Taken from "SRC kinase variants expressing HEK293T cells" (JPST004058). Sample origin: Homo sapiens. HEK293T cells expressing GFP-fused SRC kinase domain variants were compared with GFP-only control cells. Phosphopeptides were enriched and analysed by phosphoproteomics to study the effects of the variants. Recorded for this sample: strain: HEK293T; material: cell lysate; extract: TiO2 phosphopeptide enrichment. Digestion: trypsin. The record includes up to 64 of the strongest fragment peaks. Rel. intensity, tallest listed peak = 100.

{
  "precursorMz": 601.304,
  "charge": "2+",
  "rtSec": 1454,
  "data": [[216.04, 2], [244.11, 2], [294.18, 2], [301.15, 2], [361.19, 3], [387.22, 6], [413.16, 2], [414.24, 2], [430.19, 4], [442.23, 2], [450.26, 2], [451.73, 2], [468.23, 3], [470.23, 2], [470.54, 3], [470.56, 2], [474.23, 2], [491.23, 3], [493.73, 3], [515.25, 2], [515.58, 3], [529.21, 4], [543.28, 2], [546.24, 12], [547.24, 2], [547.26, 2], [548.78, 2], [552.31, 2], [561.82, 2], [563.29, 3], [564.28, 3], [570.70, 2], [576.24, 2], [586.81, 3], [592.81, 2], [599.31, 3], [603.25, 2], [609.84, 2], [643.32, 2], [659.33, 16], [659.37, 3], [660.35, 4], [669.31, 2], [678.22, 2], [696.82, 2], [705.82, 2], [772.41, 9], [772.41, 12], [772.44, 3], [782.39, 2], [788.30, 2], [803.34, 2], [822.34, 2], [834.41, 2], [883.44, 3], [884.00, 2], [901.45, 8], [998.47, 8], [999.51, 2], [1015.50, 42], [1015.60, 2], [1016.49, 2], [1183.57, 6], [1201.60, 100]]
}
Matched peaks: y3 (546.24), y4 (659.33), y5 (772.41), y6 (901.45), y7 (1015.50), b3 (301.15), b4 (430.19), b5 (543.28), y3-NH3 (529.21), y6-H2O (883.44), y6-H2O^2 (442.23), y7-NH3 (998.47), y8-H2O^2 (548.78), precursor-H3PO4^2 (552.31), precursor (1201.60), imm(Y(ph)) (216.04)
Ranking:
1. SVNELIY[+79.9663]KR (99%)
Modified residues: phosphorylation on Y7
Elemental formula: C50H85N14O18P
Theoretical neutral mass: 1200.5904 Da
Share of listed intensity explained: 64%
Protein match: Large ribosomal subunit protein uL30 (RPL7, P18124)
Location: 149-157
Protein's organism: Homo sapiens
Order taken from the database: S1-V2, Y7-R9